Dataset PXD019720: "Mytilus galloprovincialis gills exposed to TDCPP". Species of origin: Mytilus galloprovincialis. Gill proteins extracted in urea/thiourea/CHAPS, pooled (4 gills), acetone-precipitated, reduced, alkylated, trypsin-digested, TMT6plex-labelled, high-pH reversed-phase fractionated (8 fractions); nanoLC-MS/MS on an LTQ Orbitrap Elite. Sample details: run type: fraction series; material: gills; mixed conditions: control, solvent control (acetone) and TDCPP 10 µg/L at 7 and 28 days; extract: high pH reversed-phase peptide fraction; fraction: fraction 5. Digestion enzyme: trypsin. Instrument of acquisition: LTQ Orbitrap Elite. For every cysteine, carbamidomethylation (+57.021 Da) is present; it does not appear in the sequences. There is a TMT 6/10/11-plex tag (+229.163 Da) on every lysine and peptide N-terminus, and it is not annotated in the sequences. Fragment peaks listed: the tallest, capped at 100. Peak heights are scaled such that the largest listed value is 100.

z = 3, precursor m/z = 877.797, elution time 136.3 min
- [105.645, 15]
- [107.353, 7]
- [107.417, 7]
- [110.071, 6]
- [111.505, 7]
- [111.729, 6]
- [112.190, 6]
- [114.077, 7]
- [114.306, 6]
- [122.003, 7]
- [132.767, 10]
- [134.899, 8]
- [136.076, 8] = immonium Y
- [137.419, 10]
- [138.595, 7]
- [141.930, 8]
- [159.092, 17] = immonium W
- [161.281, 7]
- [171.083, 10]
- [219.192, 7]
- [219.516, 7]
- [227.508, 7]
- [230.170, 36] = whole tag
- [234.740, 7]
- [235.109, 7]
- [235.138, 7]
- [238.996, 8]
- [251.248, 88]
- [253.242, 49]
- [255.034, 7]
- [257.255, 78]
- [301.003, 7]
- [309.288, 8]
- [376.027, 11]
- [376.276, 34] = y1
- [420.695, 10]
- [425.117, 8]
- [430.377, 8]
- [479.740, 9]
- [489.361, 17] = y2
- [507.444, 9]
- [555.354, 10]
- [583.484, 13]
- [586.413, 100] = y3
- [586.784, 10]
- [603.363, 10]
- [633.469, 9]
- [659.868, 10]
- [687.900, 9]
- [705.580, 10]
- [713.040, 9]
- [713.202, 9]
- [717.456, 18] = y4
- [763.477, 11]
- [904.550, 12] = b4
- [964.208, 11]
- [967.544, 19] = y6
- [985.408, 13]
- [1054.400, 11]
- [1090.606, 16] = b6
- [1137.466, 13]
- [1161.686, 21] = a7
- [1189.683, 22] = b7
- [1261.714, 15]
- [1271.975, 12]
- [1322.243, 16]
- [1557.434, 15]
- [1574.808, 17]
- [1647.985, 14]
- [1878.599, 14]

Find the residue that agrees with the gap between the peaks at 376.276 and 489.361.
With a residue mass of 113.084, leucine or isoleucine (L/I) matches the gap of 113.085.

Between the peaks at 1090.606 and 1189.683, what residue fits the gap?
Delta = 99.077; match: valine (V) (residue mass 99.068).

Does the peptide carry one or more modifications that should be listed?
No, nothing to report.

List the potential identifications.
SKTEEGVWECSYMPIK [99%]

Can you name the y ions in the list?
y1, y2, y3, y4 and y6.